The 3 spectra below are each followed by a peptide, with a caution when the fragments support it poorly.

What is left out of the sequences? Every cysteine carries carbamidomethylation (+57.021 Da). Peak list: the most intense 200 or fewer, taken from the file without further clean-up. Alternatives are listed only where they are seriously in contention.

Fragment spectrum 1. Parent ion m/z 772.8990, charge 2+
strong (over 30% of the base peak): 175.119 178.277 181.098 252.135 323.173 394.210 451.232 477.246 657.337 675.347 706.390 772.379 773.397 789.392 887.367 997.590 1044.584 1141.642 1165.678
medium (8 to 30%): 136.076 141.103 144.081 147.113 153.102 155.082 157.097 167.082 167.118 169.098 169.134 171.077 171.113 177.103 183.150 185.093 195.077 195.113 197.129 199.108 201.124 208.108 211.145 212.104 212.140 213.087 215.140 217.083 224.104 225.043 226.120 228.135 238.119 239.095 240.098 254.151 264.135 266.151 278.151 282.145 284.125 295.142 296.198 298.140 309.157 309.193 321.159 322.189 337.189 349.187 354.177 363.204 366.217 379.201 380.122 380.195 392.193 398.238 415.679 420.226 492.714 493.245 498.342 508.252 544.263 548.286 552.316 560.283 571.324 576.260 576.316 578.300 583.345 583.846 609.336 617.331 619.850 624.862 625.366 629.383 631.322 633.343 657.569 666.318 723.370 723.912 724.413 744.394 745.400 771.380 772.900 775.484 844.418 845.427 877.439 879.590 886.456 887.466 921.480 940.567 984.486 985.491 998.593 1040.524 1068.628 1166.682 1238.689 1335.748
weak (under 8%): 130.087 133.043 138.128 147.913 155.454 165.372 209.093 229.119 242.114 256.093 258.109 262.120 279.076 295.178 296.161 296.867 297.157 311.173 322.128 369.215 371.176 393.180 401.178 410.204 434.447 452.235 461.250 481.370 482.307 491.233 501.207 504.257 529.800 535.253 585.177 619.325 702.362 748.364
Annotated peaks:
mz,ion
171.11,a2
175.12,y1
181.10,b2-H2O
199.11,b2
282.15,b3-H3PO4
379.20,b4-H3PO4
380.12,b3
498.34,y4
583.35,y11++
583.85,y11++ 13C
624.86,y12-H3PO4++
625.37,y12-H3PO4++ 13C
629.38,y5
723.91,precursor-H3PO4++
724.41,precursor-H3PO4++ 13C
772.90,precursor++
940.57,y8
997.59,y9
998.59,y9 13C
1068.63,y10
1165.68,y11
1166.68,y11 13C
Proposed peptides:
- TPT(ph)PAGPTIMPLIR (prob. 0.85)
- T(ph)PTPAGPTIMPLIR (prob. 0.10)
PTMs: phosphorylation on T3 | Mass error: +0.1 ppm | Stretches of unproven order: T1-P2, P7-I9, P11-I13

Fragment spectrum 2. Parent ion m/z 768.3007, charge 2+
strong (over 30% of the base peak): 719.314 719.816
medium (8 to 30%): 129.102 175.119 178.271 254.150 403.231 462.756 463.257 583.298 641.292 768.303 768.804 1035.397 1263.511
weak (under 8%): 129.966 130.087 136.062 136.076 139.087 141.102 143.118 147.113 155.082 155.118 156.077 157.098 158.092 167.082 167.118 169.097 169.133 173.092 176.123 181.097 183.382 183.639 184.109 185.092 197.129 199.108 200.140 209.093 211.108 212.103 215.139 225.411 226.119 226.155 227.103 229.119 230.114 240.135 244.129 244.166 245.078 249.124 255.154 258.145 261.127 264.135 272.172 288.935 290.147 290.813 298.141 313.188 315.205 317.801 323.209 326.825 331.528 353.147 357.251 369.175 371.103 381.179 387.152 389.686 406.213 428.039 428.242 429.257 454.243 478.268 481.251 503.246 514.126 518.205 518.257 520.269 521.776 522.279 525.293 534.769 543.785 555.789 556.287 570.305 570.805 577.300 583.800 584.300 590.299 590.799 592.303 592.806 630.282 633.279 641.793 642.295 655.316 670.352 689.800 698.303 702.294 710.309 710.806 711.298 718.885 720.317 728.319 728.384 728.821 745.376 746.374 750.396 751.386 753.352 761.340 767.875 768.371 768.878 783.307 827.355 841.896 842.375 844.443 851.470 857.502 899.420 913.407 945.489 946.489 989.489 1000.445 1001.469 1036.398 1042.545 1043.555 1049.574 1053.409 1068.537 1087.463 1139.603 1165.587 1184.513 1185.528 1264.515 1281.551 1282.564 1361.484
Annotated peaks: no assignments
Proposed peptides: not identified

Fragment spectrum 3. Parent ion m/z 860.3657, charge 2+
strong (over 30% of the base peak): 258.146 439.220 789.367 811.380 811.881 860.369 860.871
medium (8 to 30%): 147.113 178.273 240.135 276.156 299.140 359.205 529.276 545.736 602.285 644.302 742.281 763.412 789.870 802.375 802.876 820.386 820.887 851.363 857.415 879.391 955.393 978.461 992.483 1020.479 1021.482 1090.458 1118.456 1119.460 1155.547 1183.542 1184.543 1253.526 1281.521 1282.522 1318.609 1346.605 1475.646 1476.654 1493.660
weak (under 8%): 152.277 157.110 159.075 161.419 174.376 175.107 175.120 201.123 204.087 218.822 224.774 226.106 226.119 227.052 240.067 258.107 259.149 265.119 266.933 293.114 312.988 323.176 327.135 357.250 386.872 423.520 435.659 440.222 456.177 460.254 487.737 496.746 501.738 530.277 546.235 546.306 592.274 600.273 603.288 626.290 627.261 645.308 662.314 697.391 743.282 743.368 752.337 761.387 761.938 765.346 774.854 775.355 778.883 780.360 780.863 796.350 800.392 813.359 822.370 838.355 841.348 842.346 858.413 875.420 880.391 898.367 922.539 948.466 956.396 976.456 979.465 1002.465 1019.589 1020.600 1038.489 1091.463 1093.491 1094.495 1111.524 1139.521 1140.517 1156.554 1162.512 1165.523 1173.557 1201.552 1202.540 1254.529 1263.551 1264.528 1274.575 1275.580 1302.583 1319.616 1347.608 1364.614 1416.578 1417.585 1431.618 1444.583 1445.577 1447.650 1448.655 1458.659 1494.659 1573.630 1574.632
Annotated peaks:
mz,ion
147.11,y1
175.11,a2
258.15,y2-H2O
259.15,y2-H2O 13C
265.12,int YE-CO
276.16,y2
293.11,int YE
299.14,int YY-CO
327.14,int YY
359.21,b3
439.22,y3
440.22,y3 13C
456.18,int YYE
460.25,b4
529.28,b5-H3PO4
530.28,b5-H3PO4 13C
592.27,b11-H3PO4++
602.29,y4
603.29,y4 13C
644.30,b6-H3PO4
645.31,b6-H3PO4 13C
742.28,b6
743.28,b6 13C
743.37,b7-H3PO4
765.35,y5
800.39,b8-H3PO4
811.38,precursor-H3PO4++
811.88,precursor-H3PO4++ 13C
813.36,a7
822.37,y6
841.35,b7
842.35,b7 13C
851.36,precursor-H2O++
857.42,b9-H3PO4
858.41,b9-H3PO4 13C
860.37,precursor++
860.87,precursor++ 13C
879.39,y7
880.39,y7 13C
898.37,b8
955.39,b9
956.40,b9 13C
978.46,y8
979.47,y8 13C
1020.48,b10-H3PO4
1021.48,b10-H3PO4 13C
1090.46,a10
1091.46,a10 13C
1093.49,y9
1094.50,y9 13C
1118.46,b10
1119.46,b10 13C
1162.51,y10-H3PO4
1183.54,b11-H3PO4
1184.54,b11-H3PO4 13C
1253.53,a11
1254.53,a11 13C
1281.52,b11
1282.52,b11 13C
1346.61,b12-H3PO4
1347.61,b12-H3PO4 13C
1416.58,a12
1417.59,a12 13C
1444.58,b12
1445.58,b12 13C
1475.65,b13-H3PO4
1476.65,b13-H3PO4 13C
1573.63,b13
1574.63,b13 13C
Proposed peptides:
- TTRTS(ph)DVGGYYYEK (prob. 0.95)
PTMs: phosphorylation on S5 | Mass error: -1.2 ppm | Stretches of unproven order: T1-R3

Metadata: Species in the dataset: Saccharomyces cerevisiae and Homo sapiens. MS instrument: Orbitrap Fusion Lumos.